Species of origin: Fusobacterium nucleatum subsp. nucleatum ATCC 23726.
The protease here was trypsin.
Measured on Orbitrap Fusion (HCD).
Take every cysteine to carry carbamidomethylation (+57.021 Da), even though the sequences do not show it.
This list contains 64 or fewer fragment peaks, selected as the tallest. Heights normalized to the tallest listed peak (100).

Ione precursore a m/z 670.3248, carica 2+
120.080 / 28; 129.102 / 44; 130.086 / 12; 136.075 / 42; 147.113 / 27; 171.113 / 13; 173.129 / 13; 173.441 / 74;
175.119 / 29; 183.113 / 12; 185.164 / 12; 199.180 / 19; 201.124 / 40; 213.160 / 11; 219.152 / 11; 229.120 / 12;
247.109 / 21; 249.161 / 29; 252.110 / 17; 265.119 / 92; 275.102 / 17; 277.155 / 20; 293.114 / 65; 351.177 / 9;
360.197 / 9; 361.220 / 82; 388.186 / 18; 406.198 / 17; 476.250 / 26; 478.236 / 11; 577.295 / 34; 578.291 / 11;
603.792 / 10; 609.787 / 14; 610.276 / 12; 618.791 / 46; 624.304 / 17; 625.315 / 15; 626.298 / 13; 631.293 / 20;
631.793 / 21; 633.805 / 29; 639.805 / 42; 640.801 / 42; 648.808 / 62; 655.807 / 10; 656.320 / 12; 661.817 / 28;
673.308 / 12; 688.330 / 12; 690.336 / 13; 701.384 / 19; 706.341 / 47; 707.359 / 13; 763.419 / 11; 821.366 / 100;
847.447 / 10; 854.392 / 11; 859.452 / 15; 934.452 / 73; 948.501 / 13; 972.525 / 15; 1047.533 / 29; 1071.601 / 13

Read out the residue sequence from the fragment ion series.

With a charge of 2+, the precursor at m/z 670.3248 amounts to 1338.635 Da as a neutral molecule.

Starting from water plus a proton (19.018), the y series reads from the C-terminus:
y1 175.119: +156.101 = R
y3 361.220: +186.101 = a gap, perhaps S + V
y4 476.250: +115.030 = maybe D
y5 577.295: +101.045 = T
y6 706.341: +129.046 = E
y7 821.366: +115.025 = D
y8 934.452: +113.086 = L/I
y9 1047.533: +113.081 = L/I
How far from the last y ion to MH+? 292.11 = a gap, perhaps E + Y

b ions in order from the N-terminus, measured from a proton (1.007):
b2 293.114: +292.107 = a gap, perhaps E + Y
b3 406.198: +113.084 = L/I

These singly charged ions give only part of the sequence: <gap 292.107>LLDET<gap 115.030><gap 186.101>R. Leu and Ile weigh the same, so both are written L.

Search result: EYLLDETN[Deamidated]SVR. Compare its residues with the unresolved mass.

292.107 Da is EY, whose residues add up to 292.106.
115.030 Da is N[Deamidated], whose residues add up to 115.027.
186.101 Da is SV, whose residues add up to 186.100.
Peptide mass: 1338.630 Da (calculated).

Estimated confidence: 0.99
Identified fragments: 175.12 y(1) +R; 361.22 y(3) +SV; 476.25 y(4) +N[Deamidated]; 577.30 y(5) +T; 706.34 y(6) +E; 821.37 y(7) +D; 934.45 y(8) +L; 1047.53 y(9) +L; 293.11 b(2) +EY; 406.20 b(3) +L; 688.33 y(6)-18; 275.10 b(2)-18; 388.19 b(3)-18; 265.12 a(2); 661.82 precursor-17(2+); 201.12 int LD-28; 229.12 int LD; 249.16 int YL-28; 277.16 int YL; 136.08 Y immonium